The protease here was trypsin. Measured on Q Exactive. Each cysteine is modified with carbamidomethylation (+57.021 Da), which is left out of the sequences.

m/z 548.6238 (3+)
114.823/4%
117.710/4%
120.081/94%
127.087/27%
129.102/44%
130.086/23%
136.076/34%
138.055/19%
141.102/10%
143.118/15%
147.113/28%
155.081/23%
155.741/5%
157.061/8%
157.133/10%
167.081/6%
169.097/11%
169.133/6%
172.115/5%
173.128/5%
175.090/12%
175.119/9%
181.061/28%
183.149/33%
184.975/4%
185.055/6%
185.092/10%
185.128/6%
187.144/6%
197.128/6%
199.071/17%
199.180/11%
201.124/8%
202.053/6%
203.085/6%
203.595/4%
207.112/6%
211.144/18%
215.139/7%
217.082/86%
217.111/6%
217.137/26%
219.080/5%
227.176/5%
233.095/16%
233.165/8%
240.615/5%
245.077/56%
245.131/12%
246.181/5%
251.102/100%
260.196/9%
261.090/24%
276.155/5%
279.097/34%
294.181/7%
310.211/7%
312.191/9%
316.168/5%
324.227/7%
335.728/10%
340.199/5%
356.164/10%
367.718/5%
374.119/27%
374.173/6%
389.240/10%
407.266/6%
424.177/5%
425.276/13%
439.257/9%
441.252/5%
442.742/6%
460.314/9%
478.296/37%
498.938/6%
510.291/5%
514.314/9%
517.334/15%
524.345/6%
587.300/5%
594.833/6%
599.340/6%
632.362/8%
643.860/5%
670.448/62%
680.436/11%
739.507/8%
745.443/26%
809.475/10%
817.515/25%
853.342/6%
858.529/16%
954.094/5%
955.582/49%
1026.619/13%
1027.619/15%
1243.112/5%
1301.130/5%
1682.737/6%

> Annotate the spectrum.
y1: 147.113
y2: 276.155
y3: 389.240
y4: 517.334
y5: 632.362
y6: 745.443
y7: 858.529
y8: 955.582
y8++: 478.296
y9: 1026.619
b2: 245.077
b3: 374.119
y1-H2O: 129.102
y1-NH3: 130.086
a2: 217.082
int. MIA: 316.168
int. PIL: 324.227
int. EMI-H2O: 356.164
int. EMI: 374.173
int. PILD: 439.257
int. PILDKL: 680.436
y9 13C: 1027.619

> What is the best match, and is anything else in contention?
DEEMIAPILDKLEK
How sure: near certain
Other contenders: none

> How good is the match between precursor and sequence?
Calculated m/z 548.6235 implies an error of +0.5 ppm.

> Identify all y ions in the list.
y1, y2, y3, y4, y5, y6, y7, y8 and y9.

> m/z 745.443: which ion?
m/z: 745.443 | Ion: y6 | Description: the last 6 residues (LDKLEK), charge 1+

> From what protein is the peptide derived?
Obg like ATPase 1 (A0A8C4EGE8), residues 155 to 168; the same sequence is also encoded elsewhere (other genes: 2).